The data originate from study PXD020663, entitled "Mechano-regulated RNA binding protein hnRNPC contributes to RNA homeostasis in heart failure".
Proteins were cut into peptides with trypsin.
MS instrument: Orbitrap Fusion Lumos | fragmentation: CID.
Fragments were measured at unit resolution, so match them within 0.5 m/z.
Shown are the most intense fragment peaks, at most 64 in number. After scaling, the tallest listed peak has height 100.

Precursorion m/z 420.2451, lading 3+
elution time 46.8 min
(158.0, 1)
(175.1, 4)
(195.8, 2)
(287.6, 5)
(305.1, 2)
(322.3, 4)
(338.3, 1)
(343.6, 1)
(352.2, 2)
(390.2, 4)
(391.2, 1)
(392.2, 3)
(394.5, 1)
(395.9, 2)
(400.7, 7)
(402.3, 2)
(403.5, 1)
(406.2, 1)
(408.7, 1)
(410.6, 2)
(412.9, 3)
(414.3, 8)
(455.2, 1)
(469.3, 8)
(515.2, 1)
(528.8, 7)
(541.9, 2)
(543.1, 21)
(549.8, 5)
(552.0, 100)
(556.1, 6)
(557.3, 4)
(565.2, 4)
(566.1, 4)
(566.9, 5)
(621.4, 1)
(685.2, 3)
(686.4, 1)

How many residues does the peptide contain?
The peptide has 7 residues.

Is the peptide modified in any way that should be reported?
Yes. The peptide carries the following: a TMTpro tag on the N-terminus.

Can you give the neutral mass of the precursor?
The value is 1257.713 Da, the product of (m/z − 1.00728) and 3.

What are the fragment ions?
175.1 y1; 322.3 y2; 685.2 y5; 287.6 b2^2; 352.2 b3^2; 395.9 b4^2; 543.1 b6^2; 305.1 y2-17; 390.2 a1; 469.3 y3 or b5^2; 686.4 y5 isotope

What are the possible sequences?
{"(tmtpro)-IRESFFR": "99%"}

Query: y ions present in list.
y1, y2 and y5.

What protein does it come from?
Cytochrome b-c1 complex subunit 8 (UQCRQ, O14949), residues 42 to 48.

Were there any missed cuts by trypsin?
No cut occurred after R2, so the count is 1.